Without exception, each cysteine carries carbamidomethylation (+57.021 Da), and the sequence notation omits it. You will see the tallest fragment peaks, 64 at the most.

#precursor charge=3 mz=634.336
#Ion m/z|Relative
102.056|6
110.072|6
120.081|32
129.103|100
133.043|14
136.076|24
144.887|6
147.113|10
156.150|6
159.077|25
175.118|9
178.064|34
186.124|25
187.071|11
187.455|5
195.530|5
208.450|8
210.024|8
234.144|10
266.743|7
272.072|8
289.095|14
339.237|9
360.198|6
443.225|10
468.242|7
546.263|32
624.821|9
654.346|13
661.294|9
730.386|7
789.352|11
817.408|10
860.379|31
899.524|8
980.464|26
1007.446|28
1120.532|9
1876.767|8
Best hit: DAGKAPLKIFAQDGEGQR
Chance of being right: 99%
Also possible: none found
Elemental formula: C82H133N25O27; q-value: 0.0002; Species: Homo sapiens; Precursor neutral mass: 1899.986 Da; Residues the ladder does not order: D1-A2, G3-A5, P6-L7, G14-E15, G16-Q17
Marked peaks: {"y1 +R": 175.118, "y3 +GQ": 360.198, "y5 +GE": 546.263, "y6 +D": 661.294, "y7 +Q": 789.352, "y8 +A": 860.379, "y9 +F": 1007.446, "y10 +I": 1120.532, "y11^2 +K": 624.821, "b2 +DA": 187.071, "b5 +GKA": 443.225, "a2": 159.077, "internal PLK": 339.237, "Imm-E": 102.056, "Imm-F": 120.081}

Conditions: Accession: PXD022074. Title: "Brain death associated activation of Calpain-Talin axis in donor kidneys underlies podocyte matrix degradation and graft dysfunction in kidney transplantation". This sample is of Homo sapiens origin. Sample details: run type: fraction series; material: kidney cortex biopsy, pooled; fraction: gel slice 04. Protease used: trypsin. The experiment used Q Exactive HF as its mass spectrometer.